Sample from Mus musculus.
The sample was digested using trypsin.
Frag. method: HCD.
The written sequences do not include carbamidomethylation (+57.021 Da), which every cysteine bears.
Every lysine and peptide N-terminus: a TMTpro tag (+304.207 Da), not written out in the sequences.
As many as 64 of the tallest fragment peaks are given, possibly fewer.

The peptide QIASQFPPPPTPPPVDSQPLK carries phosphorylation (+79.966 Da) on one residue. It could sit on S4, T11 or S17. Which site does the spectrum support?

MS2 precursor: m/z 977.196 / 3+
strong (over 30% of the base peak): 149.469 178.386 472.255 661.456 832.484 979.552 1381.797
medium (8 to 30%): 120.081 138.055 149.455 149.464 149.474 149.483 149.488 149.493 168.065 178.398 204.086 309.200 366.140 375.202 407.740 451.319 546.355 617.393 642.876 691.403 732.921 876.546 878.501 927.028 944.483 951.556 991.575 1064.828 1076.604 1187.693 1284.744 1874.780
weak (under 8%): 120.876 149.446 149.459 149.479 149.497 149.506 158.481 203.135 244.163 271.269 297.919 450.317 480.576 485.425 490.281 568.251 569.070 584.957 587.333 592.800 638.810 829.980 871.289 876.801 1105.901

The evidence from y10++ at 691.403, y9 at 1284.744 and y10 at 1381.797 fits T11 and not S17. The observation of b5 at 832.484, b6 at 979.552 and b7 at 1076.604 is consistent with T11 and inconsistent with S4. The site of modification is T11; the peptide is QIASQFPPPPT(ph)PPPVDSQPLK.

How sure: 98%
Labelled peaks: 451.32 y1 +K, 661.46 y3 +PL, 876.55 y5 +SQ, 991.58 y6 +D, 1187.69 y8 +PV, 1284.74 y9 +P, 642.88 y9++, 1381.80 y10 +P, 691.40 y10++, 546.36 b2 +QI, 617.39 b3 +A, 832.48 b5 +SQ, 979.55 b6 +F, 1076.60 b7 +P, 732.92 y11-H3PO4++, 829.98 y13-H3PO4++, 878.50 y14-H3PO4++, 927.03 y15-H3PO4++, 951.56 a6, 120.08 imm. F